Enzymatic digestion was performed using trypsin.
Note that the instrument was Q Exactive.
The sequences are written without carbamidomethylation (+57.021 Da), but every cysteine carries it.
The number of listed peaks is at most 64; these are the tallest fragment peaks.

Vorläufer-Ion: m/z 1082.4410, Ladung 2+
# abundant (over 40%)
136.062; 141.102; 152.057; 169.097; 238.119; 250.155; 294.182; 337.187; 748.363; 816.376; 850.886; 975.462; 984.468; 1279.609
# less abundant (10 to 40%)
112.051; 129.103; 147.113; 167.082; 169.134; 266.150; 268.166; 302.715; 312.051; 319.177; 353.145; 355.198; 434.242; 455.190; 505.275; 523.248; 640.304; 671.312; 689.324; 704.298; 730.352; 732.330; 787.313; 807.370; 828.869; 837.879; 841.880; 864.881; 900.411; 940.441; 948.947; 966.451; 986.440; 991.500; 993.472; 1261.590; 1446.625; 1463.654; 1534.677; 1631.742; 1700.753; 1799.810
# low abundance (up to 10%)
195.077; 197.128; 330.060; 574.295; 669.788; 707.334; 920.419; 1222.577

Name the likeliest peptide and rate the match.
* APVS(ph)PAS(ph)DGGSSSRPGAGGDFK - 99%

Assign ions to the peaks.
147.113 is y1 | 294.182 is y2 | 523.248 is y5 | 748.363 is y8 | 991.500 is y10 | 1222.577 is y13 | 1279.609 is y14 | 640.304 is y14^2 | 169.097 is b2 | 268.166 is b3 | 129.103 is y1-H2O | 730.352 is y8-H2O | 1261.590 is y14-H2O | 1463.654 is y16-H3PO4 | 732.330 is y16-H3PO4^2 | 1534.677 is y17-H3PO4 | 1631.742 is y18-H3PO4 | 816.376 is y18-H3PO4^2 | 250.155 is b3-H2O | 337.187 is b4-H3PO4 | 434.242 is b5-H3PO4 | 505.275 is b6-H3PO4 | 787.313 is b8-H3PO4 | 141.102 is a2 | 169.134 is PV-CO internal | 197.128 is PV internal | 455.190 is PGAGGD internal